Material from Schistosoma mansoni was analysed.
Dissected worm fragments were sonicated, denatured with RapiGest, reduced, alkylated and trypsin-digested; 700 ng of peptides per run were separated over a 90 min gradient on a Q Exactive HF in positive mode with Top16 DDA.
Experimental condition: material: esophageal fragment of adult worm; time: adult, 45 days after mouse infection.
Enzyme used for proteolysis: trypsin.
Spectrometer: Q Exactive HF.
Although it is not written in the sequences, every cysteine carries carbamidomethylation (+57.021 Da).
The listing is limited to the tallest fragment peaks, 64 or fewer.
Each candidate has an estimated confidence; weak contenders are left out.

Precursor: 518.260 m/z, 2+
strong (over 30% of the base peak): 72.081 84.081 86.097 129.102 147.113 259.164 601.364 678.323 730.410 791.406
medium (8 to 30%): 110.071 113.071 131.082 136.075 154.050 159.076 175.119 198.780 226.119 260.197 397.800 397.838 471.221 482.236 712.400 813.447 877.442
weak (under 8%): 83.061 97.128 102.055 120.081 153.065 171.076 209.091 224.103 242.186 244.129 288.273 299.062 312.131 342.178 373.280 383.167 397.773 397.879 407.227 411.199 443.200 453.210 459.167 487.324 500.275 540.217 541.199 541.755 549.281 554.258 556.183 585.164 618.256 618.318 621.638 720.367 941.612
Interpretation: ASM(+15.99)ENNLLK 0.99
Calculated monoisotopic mass: 1034.5066 Da | Matched intensity: 46% | Bonds covered: 7 of 8 | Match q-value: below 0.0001 | Protein: Putative soluble NSF attachment protein (SNAP) (A0A3Q0KGK8) | Protein's organism: Schistosoma mansoni | Neutral mass: 1034.505 Da | Stretches of unproven order: A1-S2
Assignments:
84.081  immonium K-NH3
86.097  immonium L/I
102.055  immonium E
129.102  y1-H2O
131.082  a2
147.113  y1
159.076  b2
242.186  y2-H2O
260.197  y2
342.178  int NNL
373.280  y3
471.221  int ENNL
487.324  y4
601.364  y5
712.400  y6-H2O
730.410  y6
813.447  y7-CH4SO
877.442  y7